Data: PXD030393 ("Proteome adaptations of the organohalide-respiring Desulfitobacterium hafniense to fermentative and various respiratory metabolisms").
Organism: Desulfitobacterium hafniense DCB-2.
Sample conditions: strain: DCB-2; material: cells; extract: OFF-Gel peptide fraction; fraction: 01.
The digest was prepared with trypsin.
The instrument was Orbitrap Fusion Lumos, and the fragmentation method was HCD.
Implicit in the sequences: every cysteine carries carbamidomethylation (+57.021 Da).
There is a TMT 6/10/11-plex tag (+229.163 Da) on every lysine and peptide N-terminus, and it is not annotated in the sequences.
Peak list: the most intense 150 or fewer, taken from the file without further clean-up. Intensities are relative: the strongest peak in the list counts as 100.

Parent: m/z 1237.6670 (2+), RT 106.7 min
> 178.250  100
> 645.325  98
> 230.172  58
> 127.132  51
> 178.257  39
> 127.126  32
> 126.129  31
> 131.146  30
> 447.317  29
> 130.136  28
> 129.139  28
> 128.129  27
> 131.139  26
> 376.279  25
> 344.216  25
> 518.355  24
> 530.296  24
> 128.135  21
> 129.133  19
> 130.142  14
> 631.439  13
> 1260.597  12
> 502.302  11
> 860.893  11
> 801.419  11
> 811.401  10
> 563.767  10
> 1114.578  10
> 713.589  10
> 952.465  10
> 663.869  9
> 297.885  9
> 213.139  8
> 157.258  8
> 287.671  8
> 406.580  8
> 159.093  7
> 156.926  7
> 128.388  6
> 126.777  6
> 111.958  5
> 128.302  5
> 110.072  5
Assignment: NWDPSWTGSVEIQNIAAK
Certainty: 90%
Modifications: only the fixed ones
Calculated monoisotopic mass: 2473.3007 Da
Mass error: +7.6 ppm
Intensity explained: 70%
Backbone bonds with an ion: 8 of 17
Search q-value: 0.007
Species: Desulfitobacterium hafniense
Measured neutral mass: 2473.319 Da
Order taken from the database: P4-S9, V10-N14
Peak labels:
645.325,b3
230.172,cleaved tag
127.132,reporter ion
127.126,reporter ion
126.129,reporter ion
131.146,reporter ion
447.317,y2
130.136,reporter ion
129.139,reporter ion
128.129,reporter ion
131.139,reporter ion
376.279,y1
344.216,b1
518.355,y3
530.296,b2
128.135,reporter ion
129.133,reporter ion
130.142,reporter ion
631.439,y4
1260.597,b9
502.302,a2
811.401,b5-H2O
159.093,immonium W